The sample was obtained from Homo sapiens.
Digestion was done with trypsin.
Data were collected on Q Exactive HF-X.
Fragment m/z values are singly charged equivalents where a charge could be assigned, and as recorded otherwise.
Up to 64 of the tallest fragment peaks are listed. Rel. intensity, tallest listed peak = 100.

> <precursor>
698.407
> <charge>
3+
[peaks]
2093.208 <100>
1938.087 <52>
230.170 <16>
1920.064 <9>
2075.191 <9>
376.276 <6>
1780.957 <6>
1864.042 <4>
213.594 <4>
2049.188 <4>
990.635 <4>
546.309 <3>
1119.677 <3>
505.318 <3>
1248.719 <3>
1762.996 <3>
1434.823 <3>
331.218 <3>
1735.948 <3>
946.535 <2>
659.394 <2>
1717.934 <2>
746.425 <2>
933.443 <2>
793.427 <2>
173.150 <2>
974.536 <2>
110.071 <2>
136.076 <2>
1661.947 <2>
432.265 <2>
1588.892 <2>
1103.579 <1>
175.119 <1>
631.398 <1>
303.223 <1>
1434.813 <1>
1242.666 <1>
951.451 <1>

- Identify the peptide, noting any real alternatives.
  [TMT6plex]-TTNLSVEEQK[TMT6plex]EK[TMT6plex] (confident)

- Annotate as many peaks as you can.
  [(230.170, "whole tag"), (303.223, "a1"), (331.218, "b1"), (376.276, "y1"), (432.265, "b2"), (505.318, "y2"), (546.309, "b3"), (631.398, "a4"), (659.394, "b4"), (746.425, "b5"), (946.535, "a7"), (974.536, "b7"), (990.635, "y4"), (1103.579, "b8"), (1119.677, "y5"), (1248.719, "y6"), (1434.823, "y8"), (1588.892, "b10"), (1661.947, "y10"), (1717.934, "b11"), (1762.996, "y11"), (2093.208, "precursor")]

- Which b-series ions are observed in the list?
  b1, b2, b3, b4, b5, b7, b8, b10 and b11.